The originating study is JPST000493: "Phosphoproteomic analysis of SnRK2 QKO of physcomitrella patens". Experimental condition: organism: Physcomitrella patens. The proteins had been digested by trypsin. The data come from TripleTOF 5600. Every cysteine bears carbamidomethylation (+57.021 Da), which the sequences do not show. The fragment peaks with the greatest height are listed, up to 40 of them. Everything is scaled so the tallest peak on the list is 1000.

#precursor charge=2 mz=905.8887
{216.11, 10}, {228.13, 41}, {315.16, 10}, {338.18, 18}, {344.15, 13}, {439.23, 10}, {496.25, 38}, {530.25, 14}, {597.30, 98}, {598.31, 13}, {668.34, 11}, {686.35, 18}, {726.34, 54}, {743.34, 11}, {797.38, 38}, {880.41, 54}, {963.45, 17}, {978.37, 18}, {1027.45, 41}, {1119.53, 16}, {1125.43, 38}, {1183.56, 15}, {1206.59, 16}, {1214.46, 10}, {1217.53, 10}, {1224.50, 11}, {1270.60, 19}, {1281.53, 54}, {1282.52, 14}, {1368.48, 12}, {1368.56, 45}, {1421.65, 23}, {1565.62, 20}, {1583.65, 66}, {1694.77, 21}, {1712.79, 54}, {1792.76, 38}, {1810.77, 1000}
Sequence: VQSQSGVM[Oxidation]T[Phospho]AETGTYR
Estimated probability: 99%
Modifications: oxidation on M8 and phosphorylation on T9; Elemental formula: C70H116N21O31PS; Calculated mass: 1809.7604 Da; Precursor mass error: +1.3 ppm; Cleavages seen: 11 of 15; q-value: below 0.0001; Neutral mass: 1809.763 Da
Fragment ions: p 1810.77 | y5 597.30 | y14 1583.65 | y8-98 880.41 | y6 726.34 | y11 1281.53 | y12 1368.56 | y9-98 1027.45 | b2 228.13 | y9 1125.43 | y4 496.25 | y7 797.38 | y14-18 1565.62 | y2 338.18 | b7 686.35 | y11-98 1183.56 | b5 530.25 | y14-98^2 743.34 | y10 1224.50 | b7-18 668.34 | b12-98 1217.53 | b11 1214.46 | y3 439.23